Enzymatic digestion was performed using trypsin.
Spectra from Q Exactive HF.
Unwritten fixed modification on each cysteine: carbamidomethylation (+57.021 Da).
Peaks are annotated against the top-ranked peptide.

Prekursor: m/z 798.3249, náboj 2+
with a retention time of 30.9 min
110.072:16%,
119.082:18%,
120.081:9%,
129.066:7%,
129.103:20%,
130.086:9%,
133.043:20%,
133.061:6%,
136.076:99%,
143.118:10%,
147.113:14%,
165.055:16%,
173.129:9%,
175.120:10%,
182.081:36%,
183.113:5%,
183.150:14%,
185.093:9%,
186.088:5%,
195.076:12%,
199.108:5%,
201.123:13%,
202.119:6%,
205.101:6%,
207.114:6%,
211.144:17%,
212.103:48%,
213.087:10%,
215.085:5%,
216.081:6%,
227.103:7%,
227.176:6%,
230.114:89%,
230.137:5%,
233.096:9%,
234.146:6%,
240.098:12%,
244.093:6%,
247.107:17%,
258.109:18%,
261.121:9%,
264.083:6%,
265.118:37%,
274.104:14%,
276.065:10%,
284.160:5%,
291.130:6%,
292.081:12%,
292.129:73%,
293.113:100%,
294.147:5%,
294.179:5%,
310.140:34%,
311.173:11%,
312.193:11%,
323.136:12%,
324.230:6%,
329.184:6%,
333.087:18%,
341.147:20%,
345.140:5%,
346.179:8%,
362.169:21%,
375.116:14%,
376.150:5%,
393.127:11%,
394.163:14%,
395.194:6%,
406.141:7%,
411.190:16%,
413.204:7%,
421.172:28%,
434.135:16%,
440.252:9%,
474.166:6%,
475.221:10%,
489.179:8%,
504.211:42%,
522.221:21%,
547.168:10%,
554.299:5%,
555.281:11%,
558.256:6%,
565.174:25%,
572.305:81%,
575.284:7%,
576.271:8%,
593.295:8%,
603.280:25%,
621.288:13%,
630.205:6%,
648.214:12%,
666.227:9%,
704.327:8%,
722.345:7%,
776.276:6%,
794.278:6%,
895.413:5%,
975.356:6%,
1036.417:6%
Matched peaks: {"133.043": "imm(C(cam))", "136.076": "imm(Y)", "182.081": "y1", "265.118": "a2", "274.104": "internal TGD", "292.129": "y2-H2O", "293.113": "b2", "310.140": "y2", "311.173": "internal QTV-H2O", "329.184": "internal QTV", "333.087": "internal GDC", "375.116": "internal CMT-H2O", "393.127": "internal CMT", "394.163": "y3-NH3", "411.190": "y3", "421.172": "b3", "434.135": "internal TGDC", "504.211": "b4-H2O", "522.221": "b4", "593.295": "a5", "603.280": "b5-H2O", "621.288": "b5", "704.327": "b6-H2O", "975.356": "y8"}
Interpretation: YEQTVTGDCMTQY, very strong
Theoretical neutral mass: 1594.6280 Da
Mass error: +4.6 ppm
Explained intensity: 43%
Cleavages seen: 7 of 12
Precursor neutral mass: 1594.635 Da
Residues the ladder does not order: Y1-E2, T6-M10